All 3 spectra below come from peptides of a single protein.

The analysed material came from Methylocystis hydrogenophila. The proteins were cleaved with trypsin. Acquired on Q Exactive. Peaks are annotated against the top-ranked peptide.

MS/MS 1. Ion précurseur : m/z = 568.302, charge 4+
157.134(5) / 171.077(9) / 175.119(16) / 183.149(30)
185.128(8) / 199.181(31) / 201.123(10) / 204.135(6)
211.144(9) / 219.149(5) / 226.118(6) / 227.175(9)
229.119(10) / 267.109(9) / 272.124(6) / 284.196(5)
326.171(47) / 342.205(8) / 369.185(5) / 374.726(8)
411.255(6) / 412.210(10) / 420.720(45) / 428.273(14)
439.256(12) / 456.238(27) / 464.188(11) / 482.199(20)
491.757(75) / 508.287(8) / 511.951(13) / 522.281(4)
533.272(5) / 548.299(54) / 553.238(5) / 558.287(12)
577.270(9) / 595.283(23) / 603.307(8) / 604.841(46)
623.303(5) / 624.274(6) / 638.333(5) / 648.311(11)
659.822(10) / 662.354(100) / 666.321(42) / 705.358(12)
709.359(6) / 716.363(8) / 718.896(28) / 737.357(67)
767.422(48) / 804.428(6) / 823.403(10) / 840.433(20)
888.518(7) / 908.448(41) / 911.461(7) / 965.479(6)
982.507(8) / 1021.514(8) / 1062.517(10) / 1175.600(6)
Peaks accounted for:
175.119: y1
428.273: y3
840.433: y7
420.720: y7(2+)
911.461: y8
456.238: y8(2+)
982.507: y9
491.757: y9(2+)
548.299: y10(2+)
604.841: y11(2+)
662.354: y12(2+)
718.896: y13(2+)
767.422: y14(2+)
511.951: y14(3+)
267.109: b2
482.199: b5
595.283: b6
666.321: b7
737.357: b8
369.185: b8(2+)
1062.517: b11
1175.600: b12
823.403: y7-NH3
412.210: y7-NH3(2+)
965.479: y9-NH3
464.188: b5-H2O
577.270: b6-H2O
648.311: b7-H2O
709.359: a8
157.134: internal-AI-CO
183.149: internal-PI-CO
185.128: internal-AI
199.181: internal-LI-CO
201.123: internal-ID-CO
211.144: internal-PI
226.118: internal-APG
227.175: internal-LI
229.119: internal-ID
326.171: internal-PID
342.205: internal-IDL
439.256: internal-PIDL
Best match: EHSGAIAAPIDLIAAPGEEPRR (confidence 99%)

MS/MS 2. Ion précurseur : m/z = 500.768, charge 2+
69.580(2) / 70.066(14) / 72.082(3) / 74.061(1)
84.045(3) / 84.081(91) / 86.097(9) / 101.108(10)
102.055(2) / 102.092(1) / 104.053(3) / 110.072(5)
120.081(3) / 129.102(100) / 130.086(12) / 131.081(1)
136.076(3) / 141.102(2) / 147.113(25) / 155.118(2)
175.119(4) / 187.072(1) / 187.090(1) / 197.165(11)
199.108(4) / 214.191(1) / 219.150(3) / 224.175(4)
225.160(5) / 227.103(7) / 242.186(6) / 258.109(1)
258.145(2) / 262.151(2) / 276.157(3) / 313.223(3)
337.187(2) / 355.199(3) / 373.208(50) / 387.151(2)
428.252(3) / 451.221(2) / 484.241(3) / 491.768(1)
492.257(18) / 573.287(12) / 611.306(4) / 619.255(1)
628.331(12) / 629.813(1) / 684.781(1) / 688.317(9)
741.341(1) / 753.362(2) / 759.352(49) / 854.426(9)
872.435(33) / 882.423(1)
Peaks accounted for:
147.113: y1
276.157: y2
373.208: y3
573.287: y5
688.317: y6
759.352: y7
872.435: y8
242.186: b2
313.223: b3
428.252: b4
628.331: b6
854.426: b8
129.102: y1-H2O
130.086: y1-NH3
258.145: y2-H2O
355.199: y3-H2O
484.241: y4-H2O
741.341: y7-H2O
224.175: b2-H2O
225.160: b2-NH3
611.306: b6-NH3
101.108: a1
214.191: a2
491.768: prec-H2O(2+)
492.257: prec-NH3(2+)
187.072: internal-AD
199.108: internal-EP-CO
227.103: internal-EP
258.109: internal-ADA
387.151: internal-ADAE
70.066: Imm-P
84.045: Imm-E-H2O
84.081: Imm-K-NH3
86.097: Imm-L/I
102.055: Imm-E
Best match: KLADAEPEK (confidence 99%)

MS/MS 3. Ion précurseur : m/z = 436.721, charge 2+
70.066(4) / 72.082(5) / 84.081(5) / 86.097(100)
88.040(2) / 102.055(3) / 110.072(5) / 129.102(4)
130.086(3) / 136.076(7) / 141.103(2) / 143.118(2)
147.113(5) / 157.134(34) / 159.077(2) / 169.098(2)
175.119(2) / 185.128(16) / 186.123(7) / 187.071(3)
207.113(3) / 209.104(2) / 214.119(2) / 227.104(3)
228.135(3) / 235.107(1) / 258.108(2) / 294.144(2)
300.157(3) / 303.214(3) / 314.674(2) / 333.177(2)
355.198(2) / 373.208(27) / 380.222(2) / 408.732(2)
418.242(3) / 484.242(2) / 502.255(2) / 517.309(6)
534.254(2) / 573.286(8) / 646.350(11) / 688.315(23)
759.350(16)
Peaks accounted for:
147.113: y1
373.208: y3
502.255: y4
573.286: y5
688.315: y6
759.350: y7
185.128: b2
300.157: b3
129.102: y1-H2O
130.086: y1-NH3
355.198: y3-H2O
484.242: y4-H2O
157.134: a2
159.077: internal-AD-CO
187.071: internal-AD
227.104: internal-EP
258.108: internal-ADA
70.066: Imm-P
84.081: Imm-K-NH3
86.097: Imm-L/I
88.040: Imm-D
102.055: Imm-E
Best match: LADAEPEK (confidence 99%)
Probable co-eluting peptide: GGIEVDRK/2 at m/z 437.24, with b3 228.135, y2 303.214, y3 418.242, y4 517.309, y5 646.350

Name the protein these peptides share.
Chaperone protein HtpG (htpG, A0ABX6EJZ7, Methylocystis rosea).

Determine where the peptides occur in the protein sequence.
EHSGAIAAPIDLIAAPGEEPRR (256-277), KLADAEPEK (412-420), LADAEPEK (413-420).

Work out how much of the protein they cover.
They account for 31 of the protein's 678 residues (5%).